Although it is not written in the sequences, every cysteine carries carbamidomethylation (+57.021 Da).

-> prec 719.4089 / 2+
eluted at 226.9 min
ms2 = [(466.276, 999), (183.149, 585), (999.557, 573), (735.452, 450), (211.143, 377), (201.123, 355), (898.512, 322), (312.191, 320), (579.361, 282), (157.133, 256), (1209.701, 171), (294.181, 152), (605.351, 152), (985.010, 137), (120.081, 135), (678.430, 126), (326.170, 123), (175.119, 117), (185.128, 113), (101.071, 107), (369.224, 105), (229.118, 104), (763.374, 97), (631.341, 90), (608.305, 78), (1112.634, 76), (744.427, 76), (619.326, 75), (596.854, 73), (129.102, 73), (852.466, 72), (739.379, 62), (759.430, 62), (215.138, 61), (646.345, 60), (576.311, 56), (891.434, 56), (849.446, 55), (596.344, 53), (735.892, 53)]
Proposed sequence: DIPITYGVLPPPR (prob. 0.99)
Chemical formula: C68H108N16O18 | Theoretical neutral mass: 1436.8028 Da | Explained intensity: 77% | Backbone bonds with an ion: 10 of 12 | Protein match: Host cell factor 1 (HCFC1, P51610) | Taxon: Homo sapiens | Observed mass: 1436.803 Da
Fragment annotation: y1 at 175.119, y3 at 369.224, y4 at 466.276, y5 at 579.361, y6 at 678.430, y7 at 735.452, y8 at 898.512, y9 at 999.557, y10 at 1112.634, y11 at 1209.701, y11^2 at 605.351, b2 at 229.118, b3 at 326.170, y11-H2O^2 at 596.344, a2 at 201.123, int IP-CO at 183.149, int IP at 211.143, int IT at 215.138, int PIT-H2O at 294.181, int PIT at 312.191, int PITYGV at 631.341

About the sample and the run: The biological material was derived from Homo sapiens. Experimental condition: strain: K562; treatment: none (nuclear proteome); extract: nuclear extract, FASP digest; method: label-free, SAX fractionation; fraction: SAX pH 11. The data were collected using HCD fragmentation.